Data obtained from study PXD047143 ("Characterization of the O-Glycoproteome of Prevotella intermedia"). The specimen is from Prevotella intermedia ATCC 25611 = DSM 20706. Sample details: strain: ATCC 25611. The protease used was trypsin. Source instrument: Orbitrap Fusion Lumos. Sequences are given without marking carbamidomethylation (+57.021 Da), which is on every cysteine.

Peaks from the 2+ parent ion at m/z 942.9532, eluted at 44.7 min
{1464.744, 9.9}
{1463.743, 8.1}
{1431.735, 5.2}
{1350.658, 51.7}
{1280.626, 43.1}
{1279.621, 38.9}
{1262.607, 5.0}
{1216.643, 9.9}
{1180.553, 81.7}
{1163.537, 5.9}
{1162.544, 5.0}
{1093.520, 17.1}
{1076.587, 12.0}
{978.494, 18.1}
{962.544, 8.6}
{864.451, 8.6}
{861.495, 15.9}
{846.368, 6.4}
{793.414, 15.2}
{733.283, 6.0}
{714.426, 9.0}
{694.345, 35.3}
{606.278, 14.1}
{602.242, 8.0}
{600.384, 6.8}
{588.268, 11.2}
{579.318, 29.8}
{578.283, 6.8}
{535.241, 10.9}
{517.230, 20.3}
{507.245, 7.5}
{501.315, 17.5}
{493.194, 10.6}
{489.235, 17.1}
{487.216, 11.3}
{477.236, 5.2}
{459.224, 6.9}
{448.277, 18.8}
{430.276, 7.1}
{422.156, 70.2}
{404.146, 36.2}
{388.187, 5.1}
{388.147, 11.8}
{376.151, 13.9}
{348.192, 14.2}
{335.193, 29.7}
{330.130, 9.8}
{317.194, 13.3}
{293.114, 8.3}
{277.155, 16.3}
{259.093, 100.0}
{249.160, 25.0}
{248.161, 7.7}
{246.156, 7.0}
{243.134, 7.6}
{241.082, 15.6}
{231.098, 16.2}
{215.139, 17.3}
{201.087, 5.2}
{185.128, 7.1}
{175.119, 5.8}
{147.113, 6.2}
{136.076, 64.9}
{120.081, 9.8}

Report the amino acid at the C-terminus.
Lysine (K)

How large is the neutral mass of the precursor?
The neutral mass is 1883.892 Da, from (m/z − 1.00728) × 2.

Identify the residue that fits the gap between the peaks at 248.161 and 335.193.
Delta = 87.032; match: serine (S) (residue mass 87.032).

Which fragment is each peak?
* 147.113 = y1 +K
* 248.161 = y2 +T
* 335.193 = y3 +S
* 448.277 = y4 +L
* 579.318 = y5 +M
* 694.345 = y6 +D
* 793.414 = y7 +V
* 864.451 = y8 +A
* 978.494 = y9 +N
* 1093.520 = y10 +D
* 1180.553 = y11 +S
* 1279.621 = y12 +V
* 1350.658 = y13 +A
* 1463.743 = y14 +I
* 259.093 = b2 +EE
* 422.156 = b3 +Y
* 535.241 = b4 +I
* 606.278 = b5 +A
* 1162.544 = y11-H2O
* 1163.537 = y11-NH3
* 241.082 = b2-H2O
* 404.146 = b3-H2O
* 517.230 = b4-H2O
* 588.268 = b5-H2O
* 231.098 = a2
* 507.245 = a4
* 578.283 = a5
* 185.128 = int IA
* 249.160 = int YI-CO
* 277.155 = int YI
* 293.114 = int EY
* 348.192 = int YIA
* 388.147 = int SDNA
* 477.236 = int EYIA
* 136.076 = Imm-Y
* 1280.626 = y12 13C
* 1464.744 = y14 13C

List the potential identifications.
1. EEYIAVSDNAVDMLSTK: 99%

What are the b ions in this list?
b2, b3, b4 and b5.

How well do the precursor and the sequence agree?
Computed m/z 942.9484, giving +5.1 ppm error.

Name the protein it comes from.
Leucine-rich repeat domain-containing protein (D2S45_08595, A0A3R7VW33), residues 756 to 772; number of other genes with the same peptide: 2.

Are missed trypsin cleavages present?
No site was missed.